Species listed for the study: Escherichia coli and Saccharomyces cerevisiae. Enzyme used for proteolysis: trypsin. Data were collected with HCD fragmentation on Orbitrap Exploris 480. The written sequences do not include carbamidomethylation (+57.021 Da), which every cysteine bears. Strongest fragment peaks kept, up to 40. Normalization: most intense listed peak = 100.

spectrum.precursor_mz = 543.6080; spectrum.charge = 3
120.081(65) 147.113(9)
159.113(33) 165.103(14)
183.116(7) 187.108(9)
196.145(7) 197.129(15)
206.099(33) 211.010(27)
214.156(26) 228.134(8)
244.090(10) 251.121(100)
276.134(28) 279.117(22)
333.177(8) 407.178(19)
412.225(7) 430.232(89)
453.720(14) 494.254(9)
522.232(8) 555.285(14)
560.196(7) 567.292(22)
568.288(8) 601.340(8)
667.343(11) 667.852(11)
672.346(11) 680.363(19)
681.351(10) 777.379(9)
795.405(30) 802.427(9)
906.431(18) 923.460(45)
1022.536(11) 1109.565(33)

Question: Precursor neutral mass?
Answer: Computed: 1627.802 Da. Method: (m/z − 1.00728) × 3.

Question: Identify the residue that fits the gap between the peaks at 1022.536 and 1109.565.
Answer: With a residue mass of 87.032, serine (S) matches the gap of 87.029.

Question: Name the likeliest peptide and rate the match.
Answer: MFQLSVQDIHPGEK
How sure: very high, 99%

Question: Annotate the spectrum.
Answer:
147.11,y1
333.18,y3
430.23,y4
567.29,y5
795.41,y7
923.46,y8
1022.54,y9
1109.57,y10
555.29,y10^2
279.12,b2
407.18,b3
412.23,y4-H2O
906.43,y8-NH3
453.72,y8-NH3^2
667.34,y12-NH3^2
251.12,a2
159.11,int. SV-CO
187.11,int. SV
228.13,int. VQ
276.13,int. FQ
120.08,imm. F